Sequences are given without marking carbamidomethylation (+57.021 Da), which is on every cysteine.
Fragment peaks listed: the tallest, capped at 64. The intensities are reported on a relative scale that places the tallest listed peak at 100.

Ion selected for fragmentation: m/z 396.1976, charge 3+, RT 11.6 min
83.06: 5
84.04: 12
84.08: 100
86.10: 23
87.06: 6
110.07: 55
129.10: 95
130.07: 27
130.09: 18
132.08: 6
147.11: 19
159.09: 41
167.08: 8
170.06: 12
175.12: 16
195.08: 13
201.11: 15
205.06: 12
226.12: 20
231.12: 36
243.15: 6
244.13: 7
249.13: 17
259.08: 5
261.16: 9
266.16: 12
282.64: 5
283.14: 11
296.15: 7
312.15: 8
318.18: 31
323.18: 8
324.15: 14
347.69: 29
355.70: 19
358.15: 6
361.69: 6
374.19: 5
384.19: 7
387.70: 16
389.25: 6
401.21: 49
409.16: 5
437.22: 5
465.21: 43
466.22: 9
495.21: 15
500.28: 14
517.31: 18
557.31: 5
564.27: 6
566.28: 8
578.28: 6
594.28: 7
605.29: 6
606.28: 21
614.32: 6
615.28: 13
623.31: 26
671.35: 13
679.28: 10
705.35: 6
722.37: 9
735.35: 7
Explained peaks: {"84.08": "imm(K-NH3)", "87.06": "imm(N)", "110.07": "imm(H)", "129.10": "y1-H2O", "130.09": "y1-NH3", "147.11": "y1", "159.09": "imm(W)", "243.15": "y2-H2O", "244.13": "y2-NH3", "249.13": "b2-NH3", "261.16": "y2", "266.16": "b2", "282.64": "y5 2+", "312.15": "b6 2+", "318.18": "y3", "358.15": "int. WGGG", "361.69": "b7 2+", "401.21": "y4-CH4SO", "465.21": "y4", "500.28": "y5-CH4SO", "557.31": "y6-CH4SO", "566.28": "b5", "605.29": "b6-H2O", "606.28": "b6-NH3", "614.32": "y7-CH4SO", "623.31": "b6", "671.35": "y8-CH4SO", "705.35": "b7-NH3", "722.37": "b7", "735.35": "y8"}
What it could be: {"KHWGGGVM(+15.99)GNK": "very high"}
Modifications: oxidation on M8
Monoisotopic mass: 1185.5713 Da
Bonds covered: 8 of 10
Protein: 60S ribosomal protein L7a (MEDL_62980, A0A8S3V1V0)
Residues: 235-245
Stretches of unproven order: K1-H2

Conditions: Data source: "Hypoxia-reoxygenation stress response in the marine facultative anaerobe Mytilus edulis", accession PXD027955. The material is from Mytilus edulis. Protease for the digest: trypsin. The mass spectrometer used for acquisition was Q Exactive.